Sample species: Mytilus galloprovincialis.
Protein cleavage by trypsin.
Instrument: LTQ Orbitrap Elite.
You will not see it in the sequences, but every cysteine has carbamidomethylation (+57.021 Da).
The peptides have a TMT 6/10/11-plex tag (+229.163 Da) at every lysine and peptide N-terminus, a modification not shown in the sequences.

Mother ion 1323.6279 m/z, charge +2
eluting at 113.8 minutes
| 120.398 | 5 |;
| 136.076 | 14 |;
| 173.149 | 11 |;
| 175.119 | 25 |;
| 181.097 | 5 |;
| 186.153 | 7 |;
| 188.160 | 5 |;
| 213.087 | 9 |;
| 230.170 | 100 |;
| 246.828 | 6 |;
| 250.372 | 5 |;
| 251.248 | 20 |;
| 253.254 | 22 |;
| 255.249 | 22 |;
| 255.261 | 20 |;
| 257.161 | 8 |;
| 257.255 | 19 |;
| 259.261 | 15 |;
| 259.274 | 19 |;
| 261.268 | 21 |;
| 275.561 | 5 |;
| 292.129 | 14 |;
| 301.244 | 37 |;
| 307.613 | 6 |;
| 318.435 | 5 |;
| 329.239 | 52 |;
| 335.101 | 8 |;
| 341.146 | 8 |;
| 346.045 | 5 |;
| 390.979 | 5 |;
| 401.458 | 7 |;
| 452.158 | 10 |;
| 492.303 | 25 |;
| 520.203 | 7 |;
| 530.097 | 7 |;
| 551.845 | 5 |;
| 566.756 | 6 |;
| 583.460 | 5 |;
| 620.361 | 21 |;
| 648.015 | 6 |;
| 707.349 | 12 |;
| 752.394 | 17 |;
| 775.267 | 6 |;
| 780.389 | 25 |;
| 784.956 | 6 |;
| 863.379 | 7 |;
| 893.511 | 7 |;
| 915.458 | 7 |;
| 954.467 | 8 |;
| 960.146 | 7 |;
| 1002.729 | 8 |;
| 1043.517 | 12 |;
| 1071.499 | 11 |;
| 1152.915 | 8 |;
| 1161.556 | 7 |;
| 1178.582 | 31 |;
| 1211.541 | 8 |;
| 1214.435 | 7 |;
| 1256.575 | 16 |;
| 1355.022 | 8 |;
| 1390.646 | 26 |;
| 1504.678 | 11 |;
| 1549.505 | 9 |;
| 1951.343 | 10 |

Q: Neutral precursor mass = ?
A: Applying (m/z − 1.00728) × 2 yields 2645.241 Da.

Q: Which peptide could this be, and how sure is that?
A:
1. VYQCYQANPDQTLECSSVVR, probability 99%

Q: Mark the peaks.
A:
y1 +R 175.119
y6 707.349
y10 1178.582
y12 +PD 1390.646
y13 +N 1504.678
b1 +V 329.239
b2 +Y 492.303
b3 +Q 620.361
b4 +C 780.389
b6 +YQ 1071.499
b8 +AN 1256.575
y2-NH3 257.161
y10-NH3 1161.556
a1 301.244
a4 752.394
a6 1043.517
internal CSS 335.101
internal PDQ 341.146
internal YQC 452.158
imm(Y) 136.076
whole tag 230.170

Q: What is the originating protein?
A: Coiled-coil-helix-coiled-coil-helix domain-containing protein 3, mitochondrial (MGAL_10B029209, A0A8B6HGJ1), residues 126 to 145.

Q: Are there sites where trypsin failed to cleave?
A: No site was missed.